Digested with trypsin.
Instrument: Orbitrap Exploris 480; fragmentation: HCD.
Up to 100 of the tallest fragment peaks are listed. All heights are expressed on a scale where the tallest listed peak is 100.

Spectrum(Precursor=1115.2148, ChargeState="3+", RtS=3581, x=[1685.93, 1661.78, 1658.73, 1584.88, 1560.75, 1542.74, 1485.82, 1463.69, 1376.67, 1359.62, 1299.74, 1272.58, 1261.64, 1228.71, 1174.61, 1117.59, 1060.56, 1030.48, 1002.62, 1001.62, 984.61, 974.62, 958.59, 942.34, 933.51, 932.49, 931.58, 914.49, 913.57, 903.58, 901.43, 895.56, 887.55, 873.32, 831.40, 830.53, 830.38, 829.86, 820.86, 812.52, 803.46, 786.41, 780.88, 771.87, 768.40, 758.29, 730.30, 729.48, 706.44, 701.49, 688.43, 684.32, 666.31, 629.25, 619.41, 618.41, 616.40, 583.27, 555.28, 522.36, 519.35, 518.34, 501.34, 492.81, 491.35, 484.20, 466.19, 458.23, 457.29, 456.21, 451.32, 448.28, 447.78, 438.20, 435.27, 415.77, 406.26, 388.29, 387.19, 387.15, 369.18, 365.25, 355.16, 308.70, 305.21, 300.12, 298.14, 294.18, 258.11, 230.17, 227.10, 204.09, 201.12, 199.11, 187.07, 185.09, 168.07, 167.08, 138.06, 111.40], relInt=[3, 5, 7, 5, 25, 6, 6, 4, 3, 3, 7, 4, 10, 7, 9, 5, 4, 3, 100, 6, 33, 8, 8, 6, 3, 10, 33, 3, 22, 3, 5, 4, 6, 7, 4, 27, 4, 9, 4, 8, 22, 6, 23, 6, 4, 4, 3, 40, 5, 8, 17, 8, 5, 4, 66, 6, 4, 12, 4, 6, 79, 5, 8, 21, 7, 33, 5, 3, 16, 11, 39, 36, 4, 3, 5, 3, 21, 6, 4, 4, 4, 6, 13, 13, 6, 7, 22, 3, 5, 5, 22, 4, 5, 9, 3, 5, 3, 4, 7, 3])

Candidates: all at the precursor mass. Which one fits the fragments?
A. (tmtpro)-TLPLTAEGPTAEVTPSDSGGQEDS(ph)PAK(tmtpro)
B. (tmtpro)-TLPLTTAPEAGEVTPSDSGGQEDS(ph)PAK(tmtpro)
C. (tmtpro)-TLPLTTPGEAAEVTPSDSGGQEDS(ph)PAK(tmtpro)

Answer: B
Counting the matched b and y ions gives 18 for A, 22 for B and 19 for C.

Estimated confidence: 0.90
Peak assignments: 167.08 -> PS-18 internal; 185.09 -> PS internal; 187.07 -> GE internal; 199.11 -> TP internal; 201.12 -> VT internal; 227.10 -> PE internal; 258.11 -> QE internal; 298.14 -> APE internal; 300.12 -> PSD internal; 305.21 -> intact tag; 355.16 -> PEAG internal; 369.18 -> APEA internal; 387.15 -> EAGE internal; 387.19 -> GEVT internal; 406.26 -> b1; 451.32 -> y1; 484.20 -> PEAGE internal; 491.35 -> a2; 501.34 -> b2-18; 519.35 -> b2; 522.36 -> y2; 583.27 -> PEAGEV internal; 616.40 -> b3; 619.41 -> y3; 688.43 -> y4-98; 701.49 -> a4; 729.48 -> b4; 768.40 -> y4-18; 780.88 -> y13-98(2+); 786.41 -> y4; 803.46 -> y5-98; 812.52 -> b5-18; 820.86 -> y13-18(2+); 829.86 -> y13(2+); 830.53 -> b5; 831.40 -> y14-98(2+); 901.43 -> y5; 903.58 -> a6; 913.57 -> b6-18; 931.58 -> b6; 974.62 -> a7; 984.61 -> b7-18; 1002.62 -> b7; 1030.48 -> y6; 1060.56 -> y7-98; 1117.59 -> y8-98; 1174.61 -> y9-98; 1228.71 -> b9; 1261.64 -> y10-98; 1272.58 -> y9; 1299.74 -> b10; 1359.62 -> y10; 1376.67 -> y11-98; 1463.69 -> y12-98; 1485.82 -> b12; 1560.75 -> y13-98; 1584.88 -> b13; 1658.73 -> y13; 1685.93 -> b14